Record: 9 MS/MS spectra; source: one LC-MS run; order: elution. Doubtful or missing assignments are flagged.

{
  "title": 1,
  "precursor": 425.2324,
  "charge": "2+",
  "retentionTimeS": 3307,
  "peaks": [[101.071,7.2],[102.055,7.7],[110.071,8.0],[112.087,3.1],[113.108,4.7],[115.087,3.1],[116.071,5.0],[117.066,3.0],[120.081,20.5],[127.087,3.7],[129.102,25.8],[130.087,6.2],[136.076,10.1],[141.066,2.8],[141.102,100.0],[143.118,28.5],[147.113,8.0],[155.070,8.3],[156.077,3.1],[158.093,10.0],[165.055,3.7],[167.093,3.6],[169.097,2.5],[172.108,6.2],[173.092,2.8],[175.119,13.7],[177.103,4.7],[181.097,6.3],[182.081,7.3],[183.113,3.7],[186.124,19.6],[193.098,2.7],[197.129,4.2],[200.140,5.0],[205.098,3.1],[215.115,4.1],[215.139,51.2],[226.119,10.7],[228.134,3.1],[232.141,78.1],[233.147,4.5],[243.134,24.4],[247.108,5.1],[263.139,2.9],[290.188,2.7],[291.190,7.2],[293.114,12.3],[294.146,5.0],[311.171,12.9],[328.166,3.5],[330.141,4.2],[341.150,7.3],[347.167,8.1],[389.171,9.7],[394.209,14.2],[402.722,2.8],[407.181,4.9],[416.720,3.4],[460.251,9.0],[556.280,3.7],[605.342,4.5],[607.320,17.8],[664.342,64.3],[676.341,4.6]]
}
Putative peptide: (cam)-KGFIDGR
Conf.: 0.90
Labelled peaks: 175.119 y1 | 232.141 y2 | 347.167 y3 | 460.251 y4 | 607.320 y5 | 664.342 y6 | 186.124 b1 | 158.093 y1-NH3 | 215.115 y2-NH3 | 330.141 y3-NH3 | 226.119 b2-NH3 | 416.720 precursor-NH3(2+) | 112.087 imm R-NH3 | 120.081 imm F | 233.147 y2 13C

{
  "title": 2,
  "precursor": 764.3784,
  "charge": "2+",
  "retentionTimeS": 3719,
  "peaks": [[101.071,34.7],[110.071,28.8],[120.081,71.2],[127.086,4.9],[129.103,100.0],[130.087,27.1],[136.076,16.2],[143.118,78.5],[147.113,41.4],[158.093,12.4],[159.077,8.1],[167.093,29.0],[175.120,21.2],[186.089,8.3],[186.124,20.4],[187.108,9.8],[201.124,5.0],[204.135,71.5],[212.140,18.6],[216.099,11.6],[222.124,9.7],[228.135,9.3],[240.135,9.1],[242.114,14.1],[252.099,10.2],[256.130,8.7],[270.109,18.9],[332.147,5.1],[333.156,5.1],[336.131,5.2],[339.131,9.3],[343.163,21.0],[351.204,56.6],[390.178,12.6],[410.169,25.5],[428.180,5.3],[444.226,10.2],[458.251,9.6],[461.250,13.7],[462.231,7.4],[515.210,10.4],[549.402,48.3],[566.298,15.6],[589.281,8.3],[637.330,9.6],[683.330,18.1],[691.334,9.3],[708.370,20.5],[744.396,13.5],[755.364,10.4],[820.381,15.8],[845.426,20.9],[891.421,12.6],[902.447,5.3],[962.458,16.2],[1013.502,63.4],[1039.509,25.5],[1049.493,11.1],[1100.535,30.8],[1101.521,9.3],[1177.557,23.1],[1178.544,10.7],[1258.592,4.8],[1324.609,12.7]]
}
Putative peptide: FGQGVH(cam)HAASQFGK
Conf.: 0.70
Labelled peaks: 147.113 y1 | 204.135 y2 | 351.204 y3 | 566.298 y5 | 637.330 y6 | 708.370 y7 | 845.426 y8 | 1039.509 y9 | 333.156 b3 | 390.178 b4 | 683.330 b6 | 820.381 b7 | 891.421 b8 | 962.458 b9 | 1049.493 b10 | 1177.557 b11 | 589.281 b11(2+) | 1324.609 b12 | 691.334 b13(2+) | 129.103 y1-H2O | 130.087 y1-NH3 | 186.124 y2-H2O | 187.108 y2-NH3 | 461.250 y4-H2O | 462.231 y4-NH3 | 755.364 precursor-H2O(2+) | 158.093 internal GQ-CO | 159.077 internal AS | 186.089 internal GQ | 216.099 internal SQ | 332.147 internal H(cam)H | 101.071 imm Q | 110.071 imm H | 120.081 imm F

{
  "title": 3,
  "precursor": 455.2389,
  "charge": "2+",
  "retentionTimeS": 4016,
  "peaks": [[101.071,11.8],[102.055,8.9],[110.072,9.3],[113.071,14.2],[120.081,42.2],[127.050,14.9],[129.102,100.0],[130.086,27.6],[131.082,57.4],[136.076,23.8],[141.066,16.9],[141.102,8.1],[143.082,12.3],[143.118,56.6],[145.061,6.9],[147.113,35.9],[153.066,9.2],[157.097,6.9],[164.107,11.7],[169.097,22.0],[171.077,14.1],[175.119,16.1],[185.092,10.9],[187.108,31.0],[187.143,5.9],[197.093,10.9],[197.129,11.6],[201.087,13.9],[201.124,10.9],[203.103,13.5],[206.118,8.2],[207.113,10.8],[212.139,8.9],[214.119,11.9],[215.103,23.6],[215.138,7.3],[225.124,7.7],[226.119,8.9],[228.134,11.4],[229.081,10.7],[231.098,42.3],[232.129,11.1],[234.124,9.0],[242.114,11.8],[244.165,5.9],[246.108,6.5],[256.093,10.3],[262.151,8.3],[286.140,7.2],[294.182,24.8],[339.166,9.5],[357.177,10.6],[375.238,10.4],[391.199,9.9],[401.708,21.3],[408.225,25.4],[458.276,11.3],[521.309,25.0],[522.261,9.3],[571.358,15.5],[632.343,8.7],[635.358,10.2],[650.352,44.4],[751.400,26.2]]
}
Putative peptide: (cam)-TTEINFK
Conf.: 0.90
Labelled peaks: 147.113 y1 | 294.182 y2 | 408.225 y3 | 521.309 y4 | 650.352 y5 | 751.400 y6 | 129.102 y1-H2O | 130.086 y1-NH3 | 391.199 y3-NH3 | 632.343 y5-H2O | 242.114 b2-H2O | 131.082 a1 | 232.129 a2 | 339.166 internal EIN-H2O | 357.177 internal EIN | 102.055 imm E | 120.081 imm F

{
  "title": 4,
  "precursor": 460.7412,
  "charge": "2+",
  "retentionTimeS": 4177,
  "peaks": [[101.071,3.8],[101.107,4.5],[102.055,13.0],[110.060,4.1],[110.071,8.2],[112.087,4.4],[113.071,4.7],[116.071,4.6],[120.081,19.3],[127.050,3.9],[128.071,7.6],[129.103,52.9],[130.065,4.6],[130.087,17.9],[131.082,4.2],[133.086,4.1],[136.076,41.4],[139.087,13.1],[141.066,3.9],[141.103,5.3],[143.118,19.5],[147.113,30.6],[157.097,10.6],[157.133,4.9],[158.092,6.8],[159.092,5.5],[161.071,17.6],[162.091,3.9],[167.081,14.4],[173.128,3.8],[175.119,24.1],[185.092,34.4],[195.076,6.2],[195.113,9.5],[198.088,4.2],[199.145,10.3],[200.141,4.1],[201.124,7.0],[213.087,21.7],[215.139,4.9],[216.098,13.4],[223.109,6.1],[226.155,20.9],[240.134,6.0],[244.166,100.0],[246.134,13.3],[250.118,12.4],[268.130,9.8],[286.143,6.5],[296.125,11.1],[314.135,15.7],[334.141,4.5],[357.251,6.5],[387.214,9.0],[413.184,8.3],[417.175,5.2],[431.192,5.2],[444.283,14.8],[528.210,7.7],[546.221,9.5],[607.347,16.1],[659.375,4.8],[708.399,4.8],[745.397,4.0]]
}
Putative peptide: (+26)-EGTYSLPK
Conf.: 0.85
Labelled peaks: 147.113 y1 | 244.166 y2 | 357.251 y3 | 444.283 y4 | 607.347 y5 | 708.399 y6 | 213.087 b2 | 314.135 b3 | 129.103 y1-H2O | 130.087 y1-NH3 | 226.155 y2-H2O | 195.076 b2-H2O | 296.125 b3-H2O | 546.221 b5-H2O | 128.071 a1 | 185.092 a2 | 286.143 a3 | 173.128 internal SL-CO | 201.124 internal SL | 101.107 imm K | 102.055 imm E | 136.076 imm Y

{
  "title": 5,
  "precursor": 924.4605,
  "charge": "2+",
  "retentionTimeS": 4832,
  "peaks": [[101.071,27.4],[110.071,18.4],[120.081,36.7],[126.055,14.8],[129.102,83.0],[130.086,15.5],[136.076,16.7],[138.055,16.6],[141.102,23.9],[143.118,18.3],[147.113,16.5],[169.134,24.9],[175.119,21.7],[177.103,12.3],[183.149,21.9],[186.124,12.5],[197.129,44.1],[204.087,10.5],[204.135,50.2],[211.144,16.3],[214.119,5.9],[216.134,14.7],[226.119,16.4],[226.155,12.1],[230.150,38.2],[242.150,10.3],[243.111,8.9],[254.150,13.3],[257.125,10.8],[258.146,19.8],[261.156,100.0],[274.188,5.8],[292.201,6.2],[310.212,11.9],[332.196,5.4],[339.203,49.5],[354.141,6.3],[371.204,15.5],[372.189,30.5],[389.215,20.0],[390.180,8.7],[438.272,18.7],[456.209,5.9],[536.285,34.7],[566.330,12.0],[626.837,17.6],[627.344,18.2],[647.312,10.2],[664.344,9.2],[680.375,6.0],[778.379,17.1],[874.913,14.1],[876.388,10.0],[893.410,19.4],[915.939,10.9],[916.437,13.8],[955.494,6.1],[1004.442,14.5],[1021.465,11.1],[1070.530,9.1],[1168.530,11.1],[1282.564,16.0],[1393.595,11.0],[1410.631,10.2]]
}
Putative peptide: unassigned

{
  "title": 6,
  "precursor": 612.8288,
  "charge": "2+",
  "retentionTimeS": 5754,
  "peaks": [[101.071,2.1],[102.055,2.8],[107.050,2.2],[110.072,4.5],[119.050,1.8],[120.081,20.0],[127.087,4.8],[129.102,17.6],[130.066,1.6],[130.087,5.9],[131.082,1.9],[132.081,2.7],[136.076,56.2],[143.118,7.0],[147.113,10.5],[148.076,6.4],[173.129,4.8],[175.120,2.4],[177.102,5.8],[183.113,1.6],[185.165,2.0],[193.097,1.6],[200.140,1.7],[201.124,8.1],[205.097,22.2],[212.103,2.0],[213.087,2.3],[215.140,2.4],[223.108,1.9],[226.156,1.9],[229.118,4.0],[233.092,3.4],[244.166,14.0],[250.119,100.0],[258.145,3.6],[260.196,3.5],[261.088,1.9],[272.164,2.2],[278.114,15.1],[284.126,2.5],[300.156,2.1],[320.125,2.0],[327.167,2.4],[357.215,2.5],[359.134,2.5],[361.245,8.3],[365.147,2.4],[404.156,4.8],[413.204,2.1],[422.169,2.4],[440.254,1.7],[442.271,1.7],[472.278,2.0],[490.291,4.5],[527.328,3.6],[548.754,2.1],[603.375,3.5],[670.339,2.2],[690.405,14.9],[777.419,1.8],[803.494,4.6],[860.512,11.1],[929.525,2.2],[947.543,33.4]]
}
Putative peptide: (cam)-GYSGISLETLK
Conf.: 0.65
Labelled peaks: 147.113 y1 | 260.196 y2 | 361.245 y3 | 490.291 y4 | 603.375 y5 | 690.405 y6 | 803.494 y7 | 860.512 y8 | 947.543 y9 | 278.114 b2 | 365.147 b3 | 422.169 b4 | 129.102 y1-H2O | 130.087 y1-NH3 | 472.278 y4-H2O | 929.525 y9-H2O | 404.156 b4-H2O | 250.119 a2 | 173.129 internal IS-CO | 183.113 internal IS-H2O | 201.124 internal IS | 215.140 internal TL | 258.145 internal SGI | 102.055 imm E | 136.076 imm Y

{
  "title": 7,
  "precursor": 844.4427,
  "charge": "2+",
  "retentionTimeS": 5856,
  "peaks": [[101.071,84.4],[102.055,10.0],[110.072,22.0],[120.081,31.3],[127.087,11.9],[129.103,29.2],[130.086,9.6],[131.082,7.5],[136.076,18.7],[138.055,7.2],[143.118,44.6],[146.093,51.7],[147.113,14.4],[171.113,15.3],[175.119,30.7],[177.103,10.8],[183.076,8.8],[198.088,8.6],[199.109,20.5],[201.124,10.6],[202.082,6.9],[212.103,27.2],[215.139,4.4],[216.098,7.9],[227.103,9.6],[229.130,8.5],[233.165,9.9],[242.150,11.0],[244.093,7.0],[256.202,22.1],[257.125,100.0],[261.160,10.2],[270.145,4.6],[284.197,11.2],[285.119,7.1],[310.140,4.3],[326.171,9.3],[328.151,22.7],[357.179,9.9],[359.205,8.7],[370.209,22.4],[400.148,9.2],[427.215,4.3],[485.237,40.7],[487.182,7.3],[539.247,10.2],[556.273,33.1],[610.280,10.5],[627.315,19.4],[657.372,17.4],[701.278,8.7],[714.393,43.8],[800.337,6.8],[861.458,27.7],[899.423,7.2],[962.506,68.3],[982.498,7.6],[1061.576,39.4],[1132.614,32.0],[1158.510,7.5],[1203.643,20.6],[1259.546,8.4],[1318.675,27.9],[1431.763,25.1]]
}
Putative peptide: (cam)-AQLDAAVTFGPSQVAR
Conf.: 0.70
Labelled peaks: 175.119 y1 | 657.372 y6 | 714.393 y7 | 861.458 y8 | 962.506 y9 | 1061.576 y10 | 1132.614 y11 | 1203.643 y12 | 1318.675 y13 | 1431.763 y14 | 257.125 b2 | 370.209 b3 | 485.237 b4 | 556.273 b5 | 627.315 b6 | 539.247 b5-NH3 | 610.280 b6-NH3 | 101.071 a1 | 229.130 a2 | 143.118 internal AV-CO | 171.113 internal AV | 198.088 internal SQ-H2O | 201.124 internal VT | 216.098 internal SQ | 242.150 internal QL | 357.179 internal QLD | 120.081 imm F

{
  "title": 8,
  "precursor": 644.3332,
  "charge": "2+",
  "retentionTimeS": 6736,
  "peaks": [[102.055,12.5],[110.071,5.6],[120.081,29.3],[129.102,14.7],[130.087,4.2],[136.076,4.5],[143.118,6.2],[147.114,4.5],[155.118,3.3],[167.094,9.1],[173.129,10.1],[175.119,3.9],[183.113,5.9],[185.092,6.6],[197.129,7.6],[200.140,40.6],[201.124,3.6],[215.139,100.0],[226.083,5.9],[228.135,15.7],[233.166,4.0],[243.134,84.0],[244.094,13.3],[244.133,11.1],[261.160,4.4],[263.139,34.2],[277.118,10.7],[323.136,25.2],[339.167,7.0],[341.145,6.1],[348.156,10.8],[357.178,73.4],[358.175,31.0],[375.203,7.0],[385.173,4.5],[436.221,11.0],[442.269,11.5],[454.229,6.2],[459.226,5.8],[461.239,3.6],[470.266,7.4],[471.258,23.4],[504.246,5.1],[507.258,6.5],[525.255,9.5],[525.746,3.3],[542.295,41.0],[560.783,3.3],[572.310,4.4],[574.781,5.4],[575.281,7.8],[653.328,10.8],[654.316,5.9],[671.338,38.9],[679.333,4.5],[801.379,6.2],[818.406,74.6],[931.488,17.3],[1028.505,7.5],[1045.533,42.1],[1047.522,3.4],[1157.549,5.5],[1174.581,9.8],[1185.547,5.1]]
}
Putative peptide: LENLFEALN(-nh3)NK
Conf.: 0.60
Other candidates: LENLFEALNN(-nh3)K (0.15)
Labelled peaks for the first candidate: 147.114 y1 | 261.160 y2 | 358.175 y3 | 471.258 y4 | 542.295 y5 | 671.338 y6 | 818.406 y7 | 931.488 y8 | 1045.533 y9 | 1174.581 y10 | 243.134 b2 | 357.178 b3 | 470.266 b4 | 129.102 y1-H2O | 130.087 y1-NH3 | 244.133 y2-NH3 | 341.145 y3-NH3 | 454.229 y4-NH3 | 263.139 y5-NH3(2+) | 653.328 y6-H2O | 654.316 y6-NH3 | 801.379 y7-NH3 | 1028.505 y9-NH3 | 1157.549 y10-NH3 | 339.167 b3-H2O | 215.139 a2 | 442.269 a4 | 200.140 internal NL-CO | 226.083 internal EN-H2O | 228.135 internal NL | 244.094 internal EN | 277.118 internal FE | 348.156 internal FEA | 375.203 internal NLF | 461.239 internal LFEA | 504.246 internal ENLF | 102.055 imm E | 120.081 imm F

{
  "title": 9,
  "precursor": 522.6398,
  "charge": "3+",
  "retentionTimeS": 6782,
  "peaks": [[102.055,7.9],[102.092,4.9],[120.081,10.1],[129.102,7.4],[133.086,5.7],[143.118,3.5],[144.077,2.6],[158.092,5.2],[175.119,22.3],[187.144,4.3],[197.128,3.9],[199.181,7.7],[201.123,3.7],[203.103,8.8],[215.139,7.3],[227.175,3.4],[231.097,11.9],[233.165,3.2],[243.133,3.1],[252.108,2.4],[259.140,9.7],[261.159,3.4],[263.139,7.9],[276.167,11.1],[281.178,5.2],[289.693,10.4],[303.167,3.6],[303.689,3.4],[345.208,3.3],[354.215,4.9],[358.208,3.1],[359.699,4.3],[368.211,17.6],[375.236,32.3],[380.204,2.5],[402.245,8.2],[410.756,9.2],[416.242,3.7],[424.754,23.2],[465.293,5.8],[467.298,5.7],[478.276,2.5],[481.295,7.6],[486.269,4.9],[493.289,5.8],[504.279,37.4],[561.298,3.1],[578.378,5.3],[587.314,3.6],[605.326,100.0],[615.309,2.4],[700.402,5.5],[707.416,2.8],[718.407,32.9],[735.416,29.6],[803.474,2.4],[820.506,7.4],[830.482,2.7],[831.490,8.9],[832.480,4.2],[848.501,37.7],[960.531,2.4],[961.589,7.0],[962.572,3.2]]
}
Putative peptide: KGH(cam)ILELLTEVTR
Conf.: 0.45
Other candidates: (cam)-KGHILELLTEVTR (0.25)
Labelled peaks for the first candidate: 175.119 y1 | 276.167 y2 | 375.236 y3 | 504.279 y4 | 605.326 y5 | 303.167 y5(2+) | 718.407 y6 | 831.490 y7 | 960.531 y8 | 380.204 b3 | 493.289 b4 | 303.689 b5(2+) | 735.416 b6 | 368.211 b6(2+) | 848.501 b7 | 424.754 b7(2+) | 961.589 b8 | 481.295 b8(2+) | 158.092 y1-NH3 | 259.140 y2-NH3 | 358.208 y3-NH3 | 486.269 y4-H2O | 587.314 y5-H2O | 700.402 y6-H2O | 359.699 b6-NH3(2+) | 830.482 b7-H2O | 465.293 a4 | 707.416 a6 | 820.506 a7 | 187.144 internal LT-CO | 197.128 internal LT-H2O | 199.181 internal IL-CO | 201.123 internal VT | 203.103 internal TE-CO | 215.139 internal LT | 227.175 internal IL | 231.097 internal TE | 243.133 internal LE | 252.108 internal GH(cam) | 478.276 internal GH(cam)IL | 102.055 imm E

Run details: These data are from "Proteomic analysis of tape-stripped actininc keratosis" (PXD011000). This one is from Homo sapiens. Conditions of this sample: material: skin stratum corneum (tape strip); clinical group: actinic keratosis lesion. Protease: trypsin. Fragmentation: HCD; instrument: Q Exactive.